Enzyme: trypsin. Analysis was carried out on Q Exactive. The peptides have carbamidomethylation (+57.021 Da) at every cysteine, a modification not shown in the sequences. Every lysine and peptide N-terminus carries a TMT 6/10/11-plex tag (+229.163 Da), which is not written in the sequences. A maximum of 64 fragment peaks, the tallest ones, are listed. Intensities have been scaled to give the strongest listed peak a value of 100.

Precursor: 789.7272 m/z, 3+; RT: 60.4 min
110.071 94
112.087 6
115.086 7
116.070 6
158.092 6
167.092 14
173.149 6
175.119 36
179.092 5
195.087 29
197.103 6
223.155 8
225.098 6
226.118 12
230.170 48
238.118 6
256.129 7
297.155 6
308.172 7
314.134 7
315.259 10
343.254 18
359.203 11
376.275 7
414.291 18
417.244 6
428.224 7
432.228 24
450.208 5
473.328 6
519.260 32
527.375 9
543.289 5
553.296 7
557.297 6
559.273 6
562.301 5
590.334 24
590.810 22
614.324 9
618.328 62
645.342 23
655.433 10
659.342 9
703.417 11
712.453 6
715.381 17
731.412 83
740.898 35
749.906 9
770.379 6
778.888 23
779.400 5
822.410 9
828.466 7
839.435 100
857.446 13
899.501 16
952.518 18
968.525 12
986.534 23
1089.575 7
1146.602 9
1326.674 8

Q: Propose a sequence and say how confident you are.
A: SDSVLPASHGHLPQAGS(ph)LER
Estimated probability: 99%

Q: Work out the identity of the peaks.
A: 175.119 = y1, 417.244 = y3, 432.228 = b2, 519.260 = b3, 618.328 = b4, 731.412 = b5, 828.466 = b6, 899.501 = b7, 986.534 = b8, 562.301 = b9++, 590.810 = b10++, 659.342 = b11++, 158.092 = y1-NH3, 543.289 = y5-H3PO4, 614.324 = y6-H3PO4, 839.435 = y8-H3PO4, 952.518 = y9-H3PO4, 1089.575 = y10-H3PO4, 1146.602 = y11-H3PO4, 968.525 = b8-H2O, 553.296 = b9-H2O++, 590.334 = a4, 703.417 = a5, 167.092 = int HG-CO, 195.087 = int HG, 197.103 = int SH-CO, 225.098 = int SH, 226.118 = int PQ, 238.118 = int PAS-H2O, 256.129 = int PAS, 297.155 = int PQA, 308.172 = int GHL, 450.208 = int PASHG, 110.071 = immonium H, 112.087 = immonium R-NH3, 230.170 = tag ion